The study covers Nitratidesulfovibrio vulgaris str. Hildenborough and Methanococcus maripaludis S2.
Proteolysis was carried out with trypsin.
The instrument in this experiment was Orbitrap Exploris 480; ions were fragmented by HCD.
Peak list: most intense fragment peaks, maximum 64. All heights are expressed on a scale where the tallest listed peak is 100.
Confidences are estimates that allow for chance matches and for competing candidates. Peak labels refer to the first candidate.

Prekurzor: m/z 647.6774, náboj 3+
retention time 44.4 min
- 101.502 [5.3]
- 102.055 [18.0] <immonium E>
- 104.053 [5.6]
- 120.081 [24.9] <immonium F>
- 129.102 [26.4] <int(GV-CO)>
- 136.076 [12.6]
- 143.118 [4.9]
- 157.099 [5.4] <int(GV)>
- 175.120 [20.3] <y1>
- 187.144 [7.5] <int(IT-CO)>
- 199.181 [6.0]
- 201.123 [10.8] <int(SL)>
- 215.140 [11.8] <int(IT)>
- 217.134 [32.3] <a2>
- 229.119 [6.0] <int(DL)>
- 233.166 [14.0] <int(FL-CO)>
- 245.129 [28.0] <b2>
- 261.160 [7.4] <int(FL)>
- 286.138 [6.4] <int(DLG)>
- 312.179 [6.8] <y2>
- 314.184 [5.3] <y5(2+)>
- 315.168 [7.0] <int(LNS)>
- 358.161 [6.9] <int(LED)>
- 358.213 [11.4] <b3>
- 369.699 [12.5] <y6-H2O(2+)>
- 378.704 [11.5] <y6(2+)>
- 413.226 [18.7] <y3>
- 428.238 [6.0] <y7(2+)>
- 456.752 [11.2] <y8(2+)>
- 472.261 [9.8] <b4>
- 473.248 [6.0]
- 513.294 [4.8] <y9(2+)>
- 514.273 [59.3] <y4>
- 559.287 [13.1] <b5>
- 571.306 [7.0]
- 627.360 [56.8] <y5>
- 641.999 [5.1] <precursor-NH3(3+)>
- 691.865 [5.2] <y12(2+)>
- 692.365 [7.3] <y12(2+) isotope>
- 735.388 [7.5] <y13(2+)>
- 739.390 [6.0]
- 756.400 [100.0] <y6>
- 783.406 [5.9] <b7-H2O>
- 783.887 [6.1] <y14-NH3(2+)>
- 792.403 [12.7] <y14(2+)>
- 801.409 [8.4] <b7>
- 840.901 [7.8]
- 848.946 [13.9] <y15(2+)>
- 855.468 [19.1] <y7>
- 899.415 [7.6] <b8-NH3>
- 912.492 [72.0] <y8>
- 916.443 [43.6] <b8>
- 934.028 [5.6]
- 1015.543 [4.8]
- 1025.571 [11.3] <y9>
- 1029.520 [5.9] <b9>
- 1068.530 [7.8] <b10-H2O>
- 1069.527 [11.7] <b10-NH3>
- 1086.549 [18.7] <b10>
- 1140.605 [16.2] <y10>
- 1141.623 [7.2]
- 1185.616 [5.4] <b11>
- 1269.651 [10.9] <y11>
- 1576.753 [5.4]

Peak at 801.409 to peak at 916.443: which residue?
A gap of 115.034 fits aspartate (D), residue mass 115.027.

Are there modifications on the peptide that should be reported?
No modifications to list.

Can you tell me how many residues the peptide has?
Peptide length = 17 residues.

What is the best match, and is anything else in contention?
PFLNSLEDLGVEITTHR
Reliability: confident
Could also be: none in contention